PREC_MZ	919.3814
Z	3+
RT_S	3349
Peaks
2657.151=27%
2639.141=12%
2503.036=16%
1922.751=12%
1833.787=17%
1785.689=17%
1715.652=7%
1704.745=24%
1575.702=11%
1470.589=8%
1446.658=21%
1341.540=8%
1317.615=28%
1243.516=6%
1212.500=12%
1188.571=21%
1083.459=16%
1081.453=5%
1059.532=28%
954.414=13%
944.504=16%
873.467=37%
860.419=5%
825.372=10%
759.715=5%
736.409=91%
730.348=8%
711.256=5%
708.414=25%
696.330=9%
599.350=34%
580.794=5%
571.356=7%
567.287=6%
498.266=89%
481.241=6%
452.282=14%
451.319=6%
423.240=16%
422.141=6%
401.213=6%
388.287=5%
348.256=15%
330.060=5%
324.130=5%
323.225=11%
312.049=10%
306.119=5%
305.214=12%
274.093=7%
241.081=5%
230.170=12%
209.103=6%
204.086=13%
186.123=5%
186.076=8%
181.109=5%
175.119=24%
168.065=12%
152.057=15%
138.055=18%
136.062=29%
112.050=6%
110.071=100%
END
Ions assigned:
175.119  y1 +R
401.213  y3 +PE
498.266  y4 +P
452.282  b1 +(+304.21)-F
599.350  b2 +F
736.409  b3 +H
873.467  b4 +H
944.504  b5 +A
1059.532  b6 +D
1188.571  b7 +E
1317.615  b8 +E
1446.658  b9 +E
1575.702  b10 +E
1704.745  b11 +E
1833.787  b12 +E
481.241  y4-NH3
567.287  y5-H3PO4
324.130  y5-H2O^2
696.330  y6-H3PO4
825.372  y7-H3PO4
954.414  y8-H3PO4
1083.459  y9-H3PO4
1212.500  y10-H3PO4
1341.540  y11-H3PO4
711.256  y11-H2O^2
1470.589  y12-H3PO4
1785.689  y15-H3PO4
1922.751  y16-H3PO4
571.356  a2
708.414  a3
181.109  internal HA-CO
209.103  internal HA
110.071  immonium H
305.214  cleaved tag
Match: (+304.21)-FFHHADEEEEEEEES(+79.97)PPER
Probability correct: 0.99
Alternative assignments: none close
Theoretical neutral mass: 2755.1248 Da
Mass error: -0.9 ppm
Share of listed intensity explained: 71%
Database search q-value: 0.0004
Taxon: Rattus norvegicus
Order not fixed by the main ion series: E13-S15, P17-E18

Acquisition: The origin of the sample is Rattus norvegicus. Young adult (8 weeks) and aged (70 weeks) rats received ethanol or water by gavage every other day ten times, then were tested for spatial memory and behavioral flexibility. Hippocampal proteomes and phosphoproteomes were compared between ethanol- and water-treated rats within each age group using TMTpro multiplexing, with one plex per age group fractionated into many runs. Sample conditions: material: hippocampus; time: aged (70 weeks old at start); extract: phosphopeptide enrichment; tmt mix: ethanol gavage and water gavage rats; fraction: 4. Proteins were subjected to digestion with trypsin. Instrument used: Q Exactive HF.